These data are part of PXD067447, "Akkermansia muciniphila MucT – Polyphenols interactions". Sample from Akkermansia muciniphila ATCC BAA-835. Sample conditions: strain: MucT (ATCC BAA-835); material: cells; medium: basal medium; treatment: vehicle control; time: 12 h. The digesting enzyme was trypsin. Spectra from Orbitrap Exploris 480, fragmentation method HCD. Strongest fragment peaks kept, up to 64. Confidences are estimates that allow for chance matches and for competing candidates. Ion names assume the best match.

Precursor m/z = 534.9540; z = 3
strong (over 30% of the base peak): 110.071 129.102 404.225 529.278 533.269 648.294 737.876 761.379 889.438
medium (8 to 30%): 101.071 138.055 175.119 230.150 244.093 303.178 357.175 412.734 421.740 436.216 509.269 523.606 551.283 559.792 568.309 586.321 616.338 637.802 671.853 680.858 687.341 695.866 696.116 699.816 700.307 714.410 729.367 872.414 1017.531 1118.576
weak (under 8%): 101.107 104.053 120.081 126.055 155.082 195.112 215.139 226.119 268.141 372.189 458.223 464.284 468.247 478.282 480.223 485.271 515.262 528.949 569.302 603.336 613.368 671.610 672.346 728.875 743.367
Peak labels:
- Imm-Q, 101.071
- a1, 101.107
- y1, 175.119
- internal LT, 215.139
- b2-NH3, 226.119
- internal TK, 230.150
- internal NE, 244.093
- y3, 303.178
- internal NEL, 357.175
- b3, 372.189
- y4, 404.225
- b7-H2O++, 412.734
- b7++, 421.740
- y8-H2O++, 436.216
- internal NELT, 458.223
- b4-NH3, 468.247
- b8++, 478.282
- b4, 485.271
- y9++, 509.269
- y5-H2O, 515.262
- precursor-H2O+++, 528.949
- precursor-NH3+++, 529.278
- y5, 533.269
- y10-NH3++, 551.283
- y10++, 559.792
- b5-H2O, 568.309
- b5, 586.321
- y11++, 616.338
- y6, 648.294
- y12-H2O++, 671.853
- y12-NH3++, 672.346
- y12++, 680.858
- b6, 714.410
- y13-H2O++, 728.875
- y13-NH3++, 729.367
- y13++, 737.876
- y7-H2O, 743.367
- y7, 761.379
- y8-NH3, 872.414
- y8, 889.438
- y9, 1017.531
- y10, 1118.576
Suggested sequence: KNELTKQLDETGAR (near certain)
Mods: none
Calculated mass: 1601.8373 Da
Precursor error: +1.8 ppm
Backbone bonds with an ion: 12 of 13
From protein: Protein translocase subunit SecA (secA, B2UPV6)
Residues whose order the peaks leave open: G12-A13